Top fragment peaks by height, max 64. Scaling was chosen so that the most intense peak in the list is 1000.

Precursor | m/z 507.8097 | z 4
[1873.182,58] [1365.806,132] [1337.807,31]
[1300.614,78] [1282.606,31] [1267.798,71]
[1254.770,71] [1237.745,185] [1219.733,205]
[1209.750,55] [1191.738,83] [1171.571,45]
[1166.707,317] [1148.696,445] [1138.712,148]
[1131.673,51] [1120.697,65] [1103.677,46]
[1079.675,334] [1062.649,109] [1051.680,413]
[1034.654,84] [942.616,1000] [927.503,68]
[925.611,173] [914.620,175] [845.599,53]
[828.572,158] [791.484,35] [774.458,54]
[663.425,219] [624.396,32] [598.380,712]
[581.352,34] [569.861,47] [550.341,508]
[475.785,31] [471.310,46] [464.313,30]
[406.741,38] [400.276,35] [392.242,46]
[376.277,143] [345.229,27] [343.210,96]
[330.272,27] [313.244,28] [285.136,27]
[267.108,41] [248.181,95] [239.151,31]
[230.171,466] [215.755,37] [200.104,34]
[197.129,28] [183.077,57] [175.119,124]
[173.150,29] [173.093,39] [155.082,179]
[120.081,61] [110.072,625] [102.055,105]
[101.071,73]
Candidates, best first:
- [TMT6plex]-AVAK[TMT6plex]NHSAQLSSK[TMT6plex] (0.99)
Modified residues: a TMT 6/10/11-plex tag on the N-terminus, a TMT 6/10/11-plex tag on K4 and a TMT 6/10/11-plex tag on K13; Chemical formula: C80[13C]12H157N22[15N]3O25; Backbone bonds with an ion: 10 of 12; Source protein: PR domain zinc finger protein 2 (PRDM2, Q13029); Protein positions: 1594-1606; Protein's organism: Homo sapiens
Assigned peaks: 101.07 (imm(Q)) | 110.07 (imm(H)) | 200.10 (int. AQ) | 230.17 (whole tag) | 376.28 (y1) | 400.28 (b2) | 471.31 (b3) | 550.34 (y3) | 663.43 (y4) | 774.46 (y5-NH3) | 791.48 (y5) | 828.57 (b4) | 914.62 (a5) | 942.62 (b5) | 1051.68 (a6) | 1062.65 (b6-NH3) | 1079.68 (b6) | 1138.71 (a7) | 1148.70 (b7-H2O) | 1166.71 (b7) | 1209.75 (a8) | 1219.73 (b8-H2O) | 1237.75 (b8) | 1337.81 (a9) | 1365.81 (b9)

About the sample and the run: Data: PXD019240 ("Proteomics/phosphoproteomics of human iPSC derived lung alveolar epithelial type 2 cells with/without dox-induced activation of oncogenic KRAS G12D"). Material from Homo sapiens was analysed. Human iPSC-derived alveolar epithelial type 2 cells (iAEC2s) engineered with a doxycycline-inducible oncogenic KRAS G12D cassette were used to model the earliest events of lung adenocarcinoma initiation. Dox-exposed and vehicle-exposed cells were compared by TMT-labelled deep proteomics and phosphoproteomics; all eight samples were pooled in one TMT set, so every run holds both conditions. Sample conditions: strain: iPSC line with NKX2-1 GFP and SFTPC tdTomato reporters; material: iPSC-derived alveolar epithelial type 2 cells; genotype: doxycycline-inducible KRAS G12D in AAVS1; extract: whole proteome; tmt mix: doxycycline vs vehicle. The protease used was trypsin. Note that the instrument was Q Exactive HF-X. Fragment peaks have been charge-reduced to 1+ wherever their charge could be determined.